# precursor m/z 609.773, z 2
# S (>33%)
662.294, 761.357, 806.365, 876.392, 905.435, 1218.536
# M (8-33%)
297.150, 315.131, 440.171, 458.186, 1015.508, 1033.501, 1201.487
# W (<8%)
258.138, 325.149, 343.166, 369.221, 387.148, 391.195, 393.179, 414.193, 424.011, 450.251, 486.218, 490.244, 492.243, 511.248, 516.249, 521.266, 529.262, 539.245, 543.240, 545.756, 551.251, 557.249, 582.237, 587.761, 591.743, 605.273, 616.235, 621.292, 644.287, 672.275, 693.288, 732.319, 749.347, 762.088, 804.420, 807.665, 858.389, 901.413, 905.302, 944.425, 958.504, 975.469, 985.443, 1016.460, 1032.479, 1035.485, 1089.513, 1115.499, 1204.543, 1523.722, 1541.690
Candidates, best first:
* EGGVDVGDVDEK: near certain
Modifications: none; Elemental formula: C49H79N13O23; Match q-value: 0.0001; Protein: ATP citrate synthase (PDIGIT_LOCUS505, A0A9W4XGA8); Location: 359-370; Organism: Periconia digitata; Residues the ladder does not order: V9-K12
Explained peaks:
* 662.294 = y6
* 876.392 = y8
* 1218.536 = precursor
* 761.357 = y7
* 440.171 = b5-H2O
* 458.186 = b5
* 1032.479 = y10
* 858.389 = y8-H2O
* 557.249 = b6
* 539.245 = b6-H2O
* 975.469 = y9
* 325.149 = b4-H2O
* 605.273 = y5
* 490.244 = y4
* 343.166 = b4
* 1089.513 = y11
* 529.262 = a6
* 387.148 = int DVGD
* 644.287 = y6-H2O

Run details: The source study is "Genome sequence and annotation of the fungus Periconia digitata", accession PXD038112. The analysed material came from Periconia digitata. The sample: strain: Y3 (CNCM I-4278); material: mycelium. Protein cleavage by trypsin. The measurements were made on timsTOF Pro.